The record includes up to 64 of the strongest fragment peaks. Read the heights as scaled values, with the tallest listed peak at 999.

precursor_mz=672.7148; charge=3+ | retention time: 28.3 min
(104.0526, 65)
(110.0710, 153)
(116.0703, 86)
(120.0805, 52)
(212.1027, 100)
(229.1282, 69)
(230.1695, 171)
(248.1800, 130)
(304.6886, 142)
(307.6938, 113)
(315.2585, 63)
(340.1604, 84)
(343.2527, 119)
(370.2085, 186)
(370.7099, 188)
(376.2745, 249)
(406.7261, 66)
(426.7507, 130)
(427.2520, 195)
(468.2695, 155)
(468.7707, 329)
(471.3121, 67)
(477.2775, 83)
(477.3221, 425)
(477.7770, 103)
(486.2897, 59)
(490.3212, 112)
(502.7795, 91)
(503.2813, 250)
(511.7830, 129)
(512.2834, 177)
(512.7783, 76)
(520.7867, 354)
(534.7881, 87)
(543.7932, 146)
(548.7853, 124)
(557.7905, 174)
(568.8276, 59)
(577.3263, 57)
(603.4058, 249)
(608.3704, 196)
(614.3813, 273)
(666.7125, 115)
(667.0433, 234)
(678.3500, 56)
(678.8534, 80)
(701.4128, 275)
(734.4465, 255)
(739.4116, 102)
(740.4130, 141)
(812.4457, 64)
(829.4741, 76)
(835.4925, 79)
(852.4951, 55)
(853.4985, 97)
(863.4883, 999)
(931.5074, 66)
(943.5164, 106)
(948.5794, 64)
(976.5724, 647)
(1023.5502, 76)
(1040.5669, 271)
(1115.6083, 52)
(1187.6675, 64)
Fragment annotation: [(104.0526, "imm. M"), (110.0710, "imm. H"), (120.0805, "imm. F"), (212.1027, "PN internal"), (230.1695, "whole tag"), (307.6938, "y3^2+"), (315.2585, "a1"), (340.1604, "PNQ internal"), (343.2527, "b1"), (376.2745, "y1"), (406.7261, "y5-17^2+"), (477.3221, "y2"), (490.3212, "b2"), (511.7830, "y7-18^2+"), (520.7867, "y7^2+"), (577.3263, "y8^2+"), (603.4058, "b3"), (614.3813, "y3"), (666.7125, "p-18^3+"), (667.0433, "p-17^3+"), (701.4128, "y4"), (734.4465, "b4"), (812.4457, "y5-17"), (829.4741, "y5"), (835.4925, "a5"), (863.4883, "b5"), (943.5164, "y6"), (948.5794, "a6"), (976.5724, "b6"), (1040.5669, "y7"), (1187.6675, "b8")]
Interpretation: (+229.16)-IFLMELPNQSHTK(+229.16)
Probability: 99%
Also possible: none close
Molecular formula: C86[13C]8H152N20[15N]2O24S; Mass error: -2.7 ppm; Bond coverage: 12 of 12; Protein match: Phenylacetyl-CoA ligase-like protein (CTHT_0008210, G0RZZ9); Organism: Chaetomium thermophilum

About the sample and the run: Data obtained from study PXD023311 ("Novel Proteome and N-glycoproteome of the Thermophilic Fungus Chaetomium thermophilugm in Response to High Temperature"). The analysed material came from Thermochaetoides thermophila. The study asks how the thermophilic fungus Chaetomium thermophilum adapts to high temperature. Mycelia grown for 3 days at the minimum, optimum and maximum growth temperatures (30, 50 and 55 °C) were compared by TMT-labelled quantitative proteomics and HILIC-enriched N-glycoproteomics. The proteins underwent trypsin digestion. Setup: Q Exactive Plus, HCD.